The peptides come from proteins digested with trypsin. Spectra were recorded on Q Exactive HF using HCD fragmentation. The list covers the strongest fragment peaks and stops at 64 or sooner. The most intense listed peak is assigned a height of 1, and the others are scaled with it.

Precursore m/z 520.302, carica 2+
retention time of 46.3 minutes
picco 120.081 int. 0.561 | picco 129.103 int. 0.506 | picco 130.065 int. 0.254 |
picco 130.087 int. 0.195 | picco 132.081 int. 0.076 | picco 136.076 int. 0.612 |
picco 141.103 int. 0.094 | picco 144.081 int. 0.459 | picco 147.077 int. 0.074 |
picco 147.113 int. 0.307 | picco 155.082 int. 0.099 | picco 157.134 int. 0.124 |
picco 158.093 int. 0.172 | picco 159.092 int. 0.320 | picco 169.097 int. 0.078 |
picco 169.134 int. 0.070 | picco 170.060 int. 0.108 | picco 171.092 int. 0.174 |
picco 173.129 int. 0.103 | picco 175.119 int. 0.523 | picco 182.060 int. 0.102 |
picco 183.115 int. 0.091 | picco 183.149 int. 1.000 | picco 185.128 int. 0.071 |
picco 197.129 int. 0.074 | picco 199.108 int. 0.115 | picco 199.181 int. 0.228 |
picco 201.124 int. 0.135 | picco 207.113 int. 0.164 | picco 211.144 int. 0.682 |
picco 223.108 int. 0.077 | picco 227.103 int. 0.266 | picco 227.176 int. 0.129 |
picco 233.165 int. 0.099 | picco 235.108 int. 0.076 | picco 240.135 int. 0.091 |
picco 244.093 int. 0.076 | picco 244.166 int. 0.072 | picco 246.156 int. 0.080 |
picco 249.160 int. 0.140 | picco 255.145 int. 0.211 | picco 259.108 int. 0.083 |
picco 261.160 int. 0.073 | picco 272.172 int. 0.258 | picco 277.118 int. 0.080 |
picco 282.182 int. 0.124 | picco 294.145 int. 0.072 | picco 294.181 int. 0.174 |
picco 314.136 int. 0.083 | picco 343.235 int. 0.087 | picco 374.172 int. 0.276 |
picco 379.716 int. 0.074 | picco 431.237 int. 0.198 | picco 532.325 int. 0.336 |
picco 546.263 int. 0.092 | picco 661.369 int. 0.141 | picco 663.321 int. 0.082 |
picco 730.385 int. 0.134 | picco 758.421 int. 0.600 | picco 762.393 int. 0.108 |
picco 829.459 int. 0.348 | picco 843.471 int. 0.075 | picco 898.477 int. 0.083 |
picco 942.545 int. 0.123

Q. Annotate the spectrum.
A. y1 at 175.12, y2 at 272.17, y4 at 532.33, y5 at 661.37, y6 at 758.42, y6²⁺ at 379.72, y7 at 829.46, y8 at 942.55, b2 at 211.14, b3 at 282.18, y1-NH3 at 158.09, y2-NH3 at 255.15, a2 at 183.15, internal AP-CO at 141.10, internal LA-CO at 157.13, internal AP at 169.10, internal LA at 185.13, internal PE-CO at 199.11, internal PE at 227.10, internal FI-CO at 233.17, internal EF-H2O at 259.11, internal FI at 261.16, internal EF at 277.12, internal PEF at 374.17, immonium F at 120.08

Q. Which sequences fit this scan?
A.
#1 PLAPEFIPR (99%)